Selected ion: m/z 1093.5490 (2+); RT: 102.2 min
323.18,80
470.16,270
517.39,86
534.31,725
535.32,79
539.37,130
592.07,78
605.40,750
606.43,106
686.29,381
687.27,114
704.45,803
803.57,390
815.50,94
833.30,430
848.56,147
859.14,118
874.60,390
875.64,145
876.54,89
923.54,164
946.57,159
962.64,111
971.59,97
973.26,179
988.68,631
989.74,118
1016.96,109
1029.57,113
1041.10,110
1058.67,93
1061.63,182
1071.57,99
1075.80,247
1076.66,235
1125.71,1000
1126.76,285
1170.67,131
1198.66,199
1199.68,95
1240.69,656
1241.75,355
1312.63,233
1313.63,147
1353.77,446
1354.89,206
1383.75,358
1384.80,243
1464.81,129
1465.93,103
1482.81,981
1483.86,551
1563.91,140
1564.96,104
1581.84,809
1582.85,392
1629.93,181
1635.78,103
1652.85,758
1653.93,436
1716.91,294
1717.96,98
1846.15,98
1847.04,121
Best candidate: (+57.02)-PSVESFELDHNAVVAPYVR
Conf.: 85%
Competing matches: something unlisted (prob. 15%)
Mods: carbamidomethylation on the N-terminus | Precursor mass error: +1.4 ppm | Cleavages seen: 14 of 18 | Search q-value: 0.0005 | From protein: S-ribosylhomocysteine lyase (luxS, O34667) | Observed mass: 2185.083 Da | Order not fixed by the main ion series: P1-S2, P16-R19
Labelled peaks:
b3-H2O	323.18
b4	470.16
y4-NH3	517.39
y4	534.31
y4 M+1	535.32
b5-H2O	539.37
y5	605.40
y5 M+1	606.43
b6-H2O	686.29
b6-H2O M+1	687.27
y6	704.45
y7	803.57
b7-H2O or y14^2+	815.50
b7	833.30
y15^2+	859.14
y8	874.60
y8 M+1	875.64
y16^2+	923.54
b8	946.57
y9-NH3	971.59
y17^2+	973.26
y9	988.68
y9 M+1	989.74
b9	1061.63
y10	1125.71
y10 M+1	1126.76
b10	1198.66
b10 M+1	1199.68
y11	1240.69
y11 M+1	1241.75
b11	1312.63
b11 M+1	1313.63
y12	1353.77
y12 M+1	1354.89
b12	1383.75
b12 M+1	1384.80
y13-H2O or b13-H2O	1464.81
y13	1482.81
y13 M+1	1483.86
b14	1581.84
b14 M+1	1582.85
y14	1629.93
b15-NH3	1635.78
b15	1652.85
b15 M+1	1653.93
y15	1716.91
y15 M+1	1717.96
y16	1846.15
y16 M+1	1847.04

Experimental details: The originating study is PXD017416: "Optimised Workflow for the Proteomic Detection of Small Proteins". The biological material was derived from Bacillus subtilis subsp. subtilis str. 168. Experimental condition: strain: 168 trp+; material: cells; extract: trypsin digest; method: LTQ Orbitrap Elite, CID. Cleaved with trypsin. The peptide ions were fragmented by CID. Expect fragment mass errors of up to 0.5 m/z.